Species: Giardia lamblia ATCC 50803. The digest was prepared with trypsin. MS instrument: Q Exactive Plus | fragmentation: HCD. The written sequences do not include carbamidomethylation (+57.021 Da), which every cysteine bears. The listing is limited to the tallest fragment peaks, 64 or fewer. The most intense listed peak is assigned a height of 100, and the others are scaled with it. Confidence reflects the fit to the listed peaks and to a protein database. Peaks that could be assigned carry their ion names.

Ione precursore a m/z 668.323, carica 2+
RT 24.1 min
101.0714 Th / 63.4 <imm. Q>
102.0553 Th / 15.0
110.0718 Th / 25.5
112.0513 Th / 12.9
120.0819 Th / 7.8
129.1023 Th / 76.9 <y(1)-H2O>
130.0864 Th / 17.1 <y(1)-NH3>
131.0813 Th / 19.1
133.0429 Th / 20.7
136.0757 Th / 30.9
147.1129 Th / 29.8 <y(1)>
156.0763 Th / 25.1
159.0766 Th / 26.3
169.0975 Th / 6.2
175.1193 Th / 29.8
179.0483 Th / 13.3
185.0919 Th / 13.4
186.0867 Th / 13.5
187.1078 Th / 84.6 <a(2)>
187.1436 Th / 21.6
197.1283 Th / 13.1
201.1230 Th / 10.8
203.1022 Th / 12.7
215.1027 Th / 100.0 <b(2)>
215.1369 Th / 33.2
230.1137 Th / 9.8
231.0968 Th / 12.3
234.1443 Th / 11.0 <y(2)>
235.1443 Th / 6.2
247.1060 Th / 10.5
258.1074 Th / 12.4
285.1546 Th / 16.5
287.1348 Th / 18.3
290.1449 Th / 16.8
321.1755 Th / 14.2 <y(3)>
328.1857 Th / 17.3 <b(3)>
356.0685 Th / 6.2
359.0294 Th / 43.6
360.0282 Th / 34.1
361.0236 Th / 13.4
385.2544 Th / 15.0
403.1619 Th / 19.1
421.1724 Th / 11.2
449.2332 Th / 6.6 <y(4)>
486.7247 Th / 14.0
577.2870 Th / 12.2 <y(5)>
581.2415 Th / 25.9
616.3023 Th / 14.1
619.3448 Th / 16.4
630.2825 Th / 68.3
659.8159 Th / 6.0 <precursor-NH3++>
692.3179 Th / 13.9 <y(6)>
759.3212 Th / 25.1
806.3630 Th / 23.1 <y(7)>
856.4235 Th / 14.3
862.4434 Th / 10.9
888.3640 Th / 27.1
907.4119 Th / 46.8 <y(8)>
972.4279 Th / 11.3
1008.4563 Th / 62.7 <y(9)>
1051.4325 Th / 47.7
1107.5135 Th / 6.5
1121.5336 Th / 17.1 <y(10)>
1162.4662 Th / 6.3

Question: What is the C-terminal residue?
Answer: Lysine [K].

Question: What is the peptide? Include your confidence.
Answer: DVLTTNDQQSSK
How sure: 0.99
Another precursor seems to contribute: SAQYEEPQDDR (2+), giving 159.08 is b(2), 175.12 is y(1), 287.13 is b(3), 290.14 is y(2), 630.28 is y(5), 759.32 is y(6), 888.36 is y(7), 1051.43 is y(8)